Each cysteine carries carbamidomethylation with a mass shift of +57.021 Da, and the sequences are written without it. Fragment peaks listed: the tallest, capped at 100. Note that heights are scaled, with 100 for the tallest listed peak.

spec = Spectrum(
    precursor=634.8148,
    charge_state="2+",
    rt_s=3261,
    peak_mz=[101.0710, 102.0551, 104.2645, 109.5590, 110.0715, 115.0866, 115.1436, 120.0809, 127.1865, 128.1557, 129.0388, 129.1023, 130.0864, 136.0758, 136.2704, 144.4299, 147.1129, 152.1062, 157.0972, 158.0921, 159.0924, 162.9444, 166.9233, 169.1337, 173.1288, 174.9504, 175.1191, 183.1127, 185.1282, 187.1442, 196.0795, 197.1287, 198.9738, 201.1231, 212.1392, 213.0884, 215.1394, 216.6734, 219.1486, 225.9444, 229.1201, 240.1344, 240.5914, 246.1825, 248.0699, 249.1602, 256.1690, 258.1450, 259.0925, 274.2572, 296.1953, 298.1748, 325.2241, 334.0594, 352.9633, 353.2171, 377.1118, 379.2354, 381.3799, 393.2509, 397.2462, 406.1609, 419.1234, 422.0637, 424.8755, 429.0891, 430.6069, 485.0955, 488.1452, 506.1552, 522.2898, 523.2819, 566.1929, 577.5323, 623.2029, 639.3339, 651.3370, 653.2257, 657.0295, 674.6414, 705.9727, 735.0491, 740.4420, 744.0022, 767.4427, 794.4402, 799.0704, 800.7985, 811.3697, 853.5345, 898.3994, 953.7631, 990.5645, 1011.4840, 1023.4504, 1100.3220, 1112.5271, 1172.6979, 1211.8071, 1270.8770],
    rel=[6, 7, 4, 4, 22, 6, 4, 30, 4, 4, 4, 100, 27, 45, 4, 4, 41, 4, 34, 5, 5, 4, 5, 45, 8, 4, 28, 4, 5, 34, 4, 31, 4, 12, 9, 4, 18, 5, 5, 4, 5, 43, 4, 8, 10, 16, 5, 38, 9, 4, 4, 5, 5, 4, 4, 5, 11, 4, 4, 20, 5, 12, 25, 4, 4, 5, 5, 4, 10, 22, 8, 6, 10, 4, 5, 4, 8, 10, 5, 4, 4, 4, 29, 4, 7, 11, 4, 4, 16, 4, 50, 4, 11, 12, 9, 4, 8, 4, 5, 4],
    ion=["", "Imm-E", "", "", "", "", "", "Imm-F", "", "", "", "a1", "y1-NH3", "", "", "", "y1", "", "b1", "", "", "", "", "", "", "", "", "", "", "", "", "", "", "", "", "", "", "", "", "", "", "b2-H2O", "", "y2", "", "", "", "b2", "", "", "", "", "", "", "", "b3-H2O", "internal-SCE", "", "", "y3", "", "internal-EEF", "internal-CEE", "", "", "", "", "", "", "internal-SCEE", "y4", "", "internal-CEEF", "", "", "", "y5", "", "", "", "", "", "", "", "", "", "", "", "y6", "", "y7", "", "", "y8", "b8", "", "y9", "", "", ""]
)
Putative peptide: (+43.01)-LTLSCEEFVK
Reliability: 0.99
Modified residues: carbamylation on the N-terminus | Molecular formula: C55H89N13O19S | Monoisotopic mass: 1267.6118 Da | Matched intensity: 47% | Backbone bonds with an ion: 9 of 9 | From protein: Persulfide dioxygenase ETHE1, mitochondrial (ETHE1, O95571) | Residues: 215-224 | Organism: Homo sapiens | Measured neutral mass: 1267.615 Da | Stretches of unproven order: none

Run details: Sampled organism(s): Homo sapiens. The sample: clinical group: histologically normal; time: adult; material: CD4+ T cells; extract: basic reversed-phase peptide fractionation; method: basic reversed-phase fractionation, LTQ Orbitrap Velos; fraction: 05. The proteins had been digested by trypsin. Ions fragmented via HCD.